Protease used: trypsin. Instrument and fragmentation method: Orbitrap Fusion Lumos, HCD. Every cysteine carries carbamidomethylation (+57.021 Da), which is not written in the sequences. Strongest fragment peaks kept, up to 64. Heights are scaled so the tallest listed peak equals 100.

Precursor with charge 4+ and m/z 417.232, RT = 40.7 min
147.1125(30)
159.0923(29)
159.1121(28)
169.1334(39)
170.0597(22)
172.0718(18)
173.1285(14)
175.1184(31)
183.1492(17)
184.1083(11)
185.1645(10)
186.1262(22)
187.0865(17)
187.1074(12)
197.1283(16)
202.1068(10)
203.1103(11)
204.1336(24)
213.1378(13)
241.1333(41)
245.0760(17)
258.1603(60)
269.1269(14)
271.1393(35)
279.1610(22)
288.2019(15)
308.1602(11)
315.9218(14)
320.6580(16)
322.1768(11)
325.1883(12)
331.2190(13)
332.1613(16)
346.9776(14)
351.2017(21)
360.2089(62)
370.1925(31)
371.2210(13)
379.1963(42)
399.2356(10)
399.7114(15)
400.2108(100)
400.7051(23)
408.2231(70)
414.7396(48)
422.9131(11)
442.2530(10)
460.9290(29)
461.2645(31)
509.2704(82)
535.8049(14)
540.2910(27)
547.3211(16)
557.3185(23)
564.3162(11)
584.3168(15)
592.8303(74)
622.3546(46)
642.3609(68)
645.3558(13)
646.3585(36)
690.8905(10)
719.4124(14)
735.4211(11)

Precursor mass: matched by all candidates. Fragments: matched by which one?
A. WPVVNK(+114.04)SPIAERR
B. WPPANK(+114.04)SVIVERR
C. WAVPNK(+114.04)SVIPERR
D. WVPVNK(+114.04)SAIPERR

D, that is, WVPVNK(+114.04)SAIPERR.

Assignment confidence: 90%
Peak annotations:
| m/z | ion |
|---|---|
| 159.0923 | Imm-W |
| 175.1184 | y1 |
| 258.1603 | a2 |
| 279.1610 | y4++ |
| 331.2190 | y2 |
| 371.2210 | y6++ |
| 414.7396 | y7++ |
| 442.2530 | y3-H2O |
| 460.9290 | y11+++ |
| 461.2645 | y11+++ 13C |
| 535.8049 | y8++ |
| 540.2910 | y4-NH3 |
| 557.3185 | y4 |
| 584.3168 | y9-NH3++ |
| 592.8303 | y9++ |
| 642.3609 | y10++ |
| 690.8905 | y11++ |